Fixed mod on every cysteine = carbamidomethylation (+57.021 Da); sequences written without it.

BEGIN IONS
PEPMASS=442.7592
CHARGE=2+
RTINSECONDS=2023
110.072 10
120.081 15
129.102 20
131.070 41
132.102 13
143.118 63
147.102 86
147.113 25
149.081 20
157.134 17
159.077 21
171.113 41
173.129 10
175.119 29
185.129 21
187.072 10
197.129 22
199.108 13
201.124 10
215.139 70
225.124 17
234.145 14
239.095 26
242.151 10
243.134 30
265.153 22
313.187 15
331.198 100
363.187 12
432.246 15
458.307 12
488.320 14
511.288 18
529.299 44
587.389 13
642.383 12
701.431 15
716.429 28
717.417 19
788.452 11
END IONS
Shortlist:
1) ELLPTPSK (0.99)
Modified residues: none
Elemental formula: C40H69N9O13
Error: +2.7 ppm
Intensity explained: 40%
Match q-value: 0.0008
Taxon: Chlamydomonas reinhardtii
Assigned peaks: 147.113: y1, 234.145: y2, 331.198: y3, 432.246: y4, 529.299: y5, 265.153: y5++, 642.383: y6, 243.134: b2, 129.102: y1-H2O, 313.187: y3-H2O, 511.288: y5-H2O, 225.124: b2-H2O, 215.139: a2

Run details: Sample origin: Chlamydomonas reinhardtii. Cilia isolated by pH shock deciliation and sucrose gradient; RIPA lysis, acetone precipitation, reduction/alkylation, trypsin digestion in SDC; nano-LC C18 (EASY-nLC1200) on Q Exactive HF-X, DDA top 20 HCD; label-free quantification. Recorded for this sample: strain: 21gr (CC-1690, mt+); genotype: wild type; material: cilia. Protease for the digest: trypsin. The peptide ions were fragmented by HCD.